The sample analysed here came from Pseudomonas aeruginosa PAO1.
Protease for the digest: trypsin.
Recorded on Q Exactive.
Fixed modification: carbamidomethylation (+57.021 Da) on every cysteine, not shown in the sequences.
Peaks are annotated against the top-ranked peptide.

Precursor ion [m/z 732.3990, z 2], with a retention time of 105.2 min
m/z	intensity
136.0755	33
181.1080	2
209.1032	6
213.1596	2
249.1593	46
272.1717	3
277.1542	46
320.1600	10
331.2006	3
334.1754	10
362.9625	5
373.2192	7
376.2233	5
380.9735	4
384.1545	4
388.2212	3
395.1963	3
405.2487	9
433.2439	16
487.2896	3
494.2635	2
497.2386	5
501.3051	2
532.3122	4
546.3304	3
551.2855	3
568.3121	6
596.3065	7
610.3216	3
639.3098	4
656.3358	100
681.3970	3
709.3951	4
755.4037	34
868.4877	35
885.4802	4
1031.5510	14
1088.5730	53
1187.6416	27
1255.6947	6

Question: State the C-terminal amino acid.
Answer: It is arginine (R).

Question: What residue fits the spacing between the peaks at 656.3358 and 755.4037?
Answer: Gap: 99.0679 | Match: valine (V) | Residue mass: 99.0684

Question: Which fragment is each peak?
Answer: 272.1717 (y_2 +PR) | 373.2192 (y_3 +T) | 656.3358 (y_6 +PGE) | 755.4037 (y_7 +V) | 868.4877 (y_8 +L) | 1031.5510 (y_9 +Y) | 1088.5730 (y_10 +G) | 1187.6416 (y_11 +V) | 277.1542 (b_2 +YL) | 376.2233 (b_3 +V) | 433.2439 (b_4 +G) | 596.3065 (b_5 +Y) | 709.3951 (b_6 +L) | 639.3098 (y_6-NH3) | 320.1600 (y_6-NH3++) | 249.1593 (a_2) | 405.2487 (a_4) | 568.3121 (a_5) | 681.3970 (a_6) | 213.1596 (int LV) | 334.1754 (int GYL) | 136.0755 (immonium Y)

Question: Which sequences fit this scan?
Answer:
1. YLVGYLVPGETPR	confident

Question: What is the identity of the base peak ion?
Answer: m/z: 656.3358 | Ion: y_6 | Description: the last 6 residues (PGETPR), charge 1+

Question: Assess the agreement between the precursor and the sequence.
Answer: That is an error of +1.0 ppm, since the calculated m/z is 732.3983.

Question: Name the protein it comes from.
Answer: PvdL (pvdL, Q9I157), residues 4162 to 4174.

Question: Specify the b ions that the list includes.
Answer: b2, b3, b4, b5 and b6.